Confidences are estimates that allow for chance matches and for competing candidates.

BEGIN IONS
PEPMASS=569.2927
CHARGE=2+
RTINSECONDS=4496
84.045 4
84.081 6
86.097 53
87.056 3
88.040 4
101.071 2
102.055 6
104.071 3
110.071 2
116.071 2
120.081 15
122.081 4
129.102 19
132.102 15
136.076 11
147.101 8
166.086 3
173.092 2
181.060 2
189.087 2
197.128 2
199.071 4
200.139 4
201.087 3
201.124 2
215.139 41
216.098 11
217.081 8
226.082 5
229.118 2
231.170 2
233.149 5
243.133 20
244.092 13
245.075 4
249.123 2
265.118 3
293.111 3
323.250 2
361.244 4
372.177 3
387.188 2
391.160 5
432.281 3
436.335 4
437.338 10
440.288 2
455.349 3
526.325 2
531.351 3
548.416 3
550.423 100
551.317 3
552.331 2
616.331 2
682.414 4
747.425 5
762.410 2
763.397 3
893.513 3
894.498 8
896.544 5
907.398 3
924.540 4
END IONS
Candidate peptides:
* NEFSEVAKTL - 0.99
Theoretical neutral mass: 1136.5714 Da; Bonds covered: 7 of 9; From protein: F-box only protein 5 (FBXO5, Q9UKT4); Residues: 360-369; Species: Homo sapiens; Measured neutral mass: 1136.571 Da
Annotated peaks:
- immonium E-H2O, 84.045
- immonium K-NH3, 84.081
- immonium L/I, 86.097
- a1, 87.056
- immonium E, 102.055
- immonium F, 120.081
- y1, 132.102
- y2-H2O, 215.139
- a2, 216.098
- b2-H2O, 226.082
- y2, 233.149
- b2, 244.092
- y3, 361.244
- int(SEVA), 387.188
- b3, 391.160
- y4, 432.281
- y5, 531.351
- y7, 747.425
- y8, 894.498

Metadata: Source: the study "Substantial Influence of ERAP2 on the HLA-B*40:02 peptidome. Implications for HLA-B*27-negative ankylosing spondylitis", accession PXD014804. The sample was prepared from Homo sapiens. Recorded for this sample: strain: HMy2.C1R transfected with HLA-B*40:02; material: B lymphoblastoid cells; extract: HLA class I-bound peptides (W6/32 immunoaffinity, acid elution). Prep note: protease digestion skipped. Precursors were fragmented using HCD; instrument: Q Exactive.